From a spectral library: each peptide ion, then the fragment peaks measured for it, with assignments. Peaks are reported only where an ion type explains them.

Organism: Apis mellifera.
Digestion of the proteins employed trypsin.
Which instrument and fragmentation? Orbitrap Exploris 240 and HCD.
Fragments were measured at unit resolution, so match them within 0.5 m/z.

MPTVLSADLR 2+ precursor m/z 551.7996
972.6(0.07) y9 isotope
971.6(0.15) y9
875.6(0.14) y8 isotope
874.6(0.43) y8
774.5(0.11) y7 isotope
773.5(0.26) y7
675.4(0.14) y6 isotope
674.4(0.55) y6
562.3(0.07) y5 isotope
561.3(0.33) y5
486.3(0.05) y9++
474.3(0.06) y4
411.3(0.11) b4-H2O
387.3(0.07) y7++
330.3(0.20) b3
312.2(0.13) b3-H2O
288.3(1.00) y2
271.2(0.07) y2-NH3
270.2(0.06) y2-H2O
229.2(0.11) b2
201.2(0.23) a2
175.2(0.24) y1
157.2(0.17) y1-H2O
Match probability: 0.99